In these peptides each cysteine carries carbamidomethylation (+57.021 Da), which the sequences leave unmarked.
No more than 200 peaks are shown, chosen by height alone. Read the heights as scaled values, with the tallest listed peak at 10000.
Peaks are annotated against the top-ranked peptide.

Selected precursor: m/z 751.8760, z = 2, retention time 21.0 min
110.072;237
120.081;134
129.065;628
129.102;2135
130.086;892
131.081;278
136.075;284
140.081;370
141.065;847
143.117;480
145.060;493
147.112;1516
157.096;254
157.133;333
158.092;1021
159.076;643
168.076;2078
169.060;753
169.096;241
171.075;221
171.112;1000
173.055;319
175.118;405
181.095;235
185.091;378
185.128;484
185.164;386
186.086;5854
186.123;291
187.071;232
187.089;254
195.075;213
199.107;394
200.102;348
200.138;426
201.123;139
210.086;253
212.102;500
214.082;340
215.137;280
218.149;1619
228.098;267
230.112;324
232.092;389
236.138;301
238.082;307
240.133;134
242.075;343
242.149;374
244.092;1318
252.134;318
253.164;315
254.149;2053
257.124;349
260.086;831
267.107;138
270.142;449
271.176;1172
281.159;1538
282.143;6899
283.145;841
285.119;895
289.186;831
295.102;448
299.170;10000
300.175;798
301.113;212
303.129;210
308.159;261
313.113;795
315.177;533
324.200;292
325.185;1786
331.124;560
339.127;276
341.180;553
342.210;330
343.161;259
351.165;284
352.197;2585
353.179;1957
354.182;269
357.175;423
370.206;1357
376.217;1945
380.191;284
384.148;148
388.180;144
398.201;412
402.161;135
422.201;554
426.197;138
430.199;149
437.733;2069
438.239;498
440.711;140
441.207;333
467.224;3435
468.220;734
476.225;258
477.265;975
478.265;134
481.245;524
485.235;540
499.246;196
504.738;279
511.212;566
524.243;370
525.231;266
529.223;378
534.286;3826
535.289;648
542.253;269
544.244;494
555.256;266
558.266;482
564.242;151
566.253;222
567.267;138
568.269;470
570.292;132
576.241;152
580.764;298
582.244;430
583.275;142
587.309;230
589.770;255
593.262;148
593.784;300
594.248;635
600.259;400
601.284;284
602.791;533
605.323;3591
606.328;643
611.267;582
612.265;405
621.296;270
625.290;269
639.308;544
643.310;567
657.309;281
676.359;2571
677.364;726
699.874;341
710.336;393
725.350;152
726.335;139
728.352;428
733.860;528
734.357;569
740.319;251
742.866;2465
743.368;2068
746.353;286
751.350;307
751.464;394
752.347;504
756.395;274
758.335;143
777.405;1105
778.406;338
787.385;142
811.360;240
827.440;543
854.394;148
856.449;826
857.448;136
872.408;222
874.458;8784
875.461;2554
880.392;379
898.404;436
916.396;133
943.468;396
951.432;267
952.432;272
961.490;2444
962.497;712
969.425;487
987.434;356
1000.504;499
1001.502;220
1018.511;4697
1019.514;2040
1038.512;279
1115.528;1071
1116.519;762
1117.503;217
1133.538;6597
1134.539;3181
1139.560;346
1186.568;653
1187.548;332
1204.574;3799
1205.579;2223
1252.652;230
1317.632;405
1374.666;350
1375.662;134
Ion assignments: y1 +K = 147.112 | y2 +A = 218.149 | y3 +A = 289.186 | y4 +S = 376.217 | y5 +T = 477.265 | y6 +G = 534.286 | y7 +A = 605.323 | y8 +A = 676.359 | y9 +T = 777.405 | y10 +P = 874.458 | y10(2+) = 437.733 | y11 +S = 961.490 | y11(2+) = 481.245 | y12 +G = 1018.511 | y13 +N(+0.98) = 1133.538 | y13(2+) = 567.267 | y14 +A = 1204.574 | y14(2+) = 602.791 | b2 +QG = 186.086 | b3 +L = 299.170 | b4 +A = 370.206 | b5 +N(+0.98) = 485.235 | b6 +G = 542.253 | b8 +SP = 726.335 | y1-H2O = 129.102 | y1-NH3 = 130.086 | y2-H2O = 200.138 | y2-NH3 = 201.123 | y7-H2O = 587.309 | y10-H2O = 856.449 | y12-H2O = 1000.504 | y13-H2O = 1115.528 | y13-H2O(2+) = 558.266 | y14-H2O = 1186.568 | y14-NH3 = 1187.548 | y14-H2O(2+) = 593.784 | b2-H2O = 168.076 | b2-NH3 = 169.060 | b3-H2O = 281.159 | b3-NH3 = 282.143 | b4-H2O = 352.197 | b4-NH3 = 353.179 | b5-H2O = 467.224 | b6-H2O = 524.243 | b6-NH3 = 525.231 | b11-NH3 = 952.432 | a2 = 158.092 | a3 = 271.176 | a4 = 342.210 | precursor-H2O(2+) = 742.866 | internal AG = 129.065 | internal GT-CO = 131.081 | internal GT-H2O = 141.065 | internal GL-CO = 143.117 | internal GS = 145.060 | internal SP-CO = 157.096 | internal LA-CO = 157.133 | internal GT = 159.076 | internal GL = 171.112 | internal N(+0.98)G = 173.055 | internal PT-H2O = 181.095 | internal SP = 185.091 | internal LA = 185.128 | internal AN(+0.98) = 187.071 | internal PT = 199.107 | internal AAG = 200.102 | internal AGT-H2O = 212.102 | internal AGT = 230.112 | internal N(+0.98)GS-H2O = 242.075 | internal GLA = 242.149 | internal AN(+0.98)G = 244.092 | internal PTA-H2O = 252.134 | internal N(+0.98)GS = 260.086 | internal PTA = 270.142 | internal AN(+0.98)GS = 331.124 | internal PTAA = 341.180 | internal GSPT = 343.161 | internal GLAN(+0.98) = 357.175 | internal PTAAG = 398.201 | internal PTAAGT = 499.246 | b2+i = 187.089 | b3-NH3+i = 283.145 | b3+i = 300.175 | b4-NH3+i = 354.182 | y10(2+)+i = 438.239 | y5+i = 478.265 | y6+i = 535.289 | y7+i = 606.328 | y8+i = 677.364 | precursor-H2O(2+)+i = 743.368 | y9+i = 778.406 | y10-H2O+i = 857.448 | y10+i = 875.461 | y11+i = 962.497 | y12-H2O+i = 1001.502 | y12+i = 1019.514 | y13+i = 1134.539 | y14+i = 1205.579
Proposed peptide: QGLAN(+0.98)GSPTAAGTSAAK
Reliability: 99%
Competing matches: none found
Modifications: deamidation on N5; Elemental formula: C61H103N19O25; Calculated monoisotopic mass: 1501.7373 Da; Mass error: +0.1 ppm; Explained intensity: 78%; Bond coverage: 15 of 16; From protein: Uncharacterized protein (PTTT1_LOCUS12779, A0A8J9X1P6); Protein positions: 288-304; Organism: Phaeodactylum tricornutum; Order not shown by the fragments: Q1-G2

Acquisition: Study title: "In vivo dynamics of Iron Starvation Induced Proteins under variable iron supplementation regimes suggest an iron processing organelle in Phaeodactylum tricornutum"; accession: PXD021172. Derived from Phaeodactylum tricornutum. Sample details: material: cells. The digest was prepared with trypsin. For these measurements the instrument was Q Exactive Plus.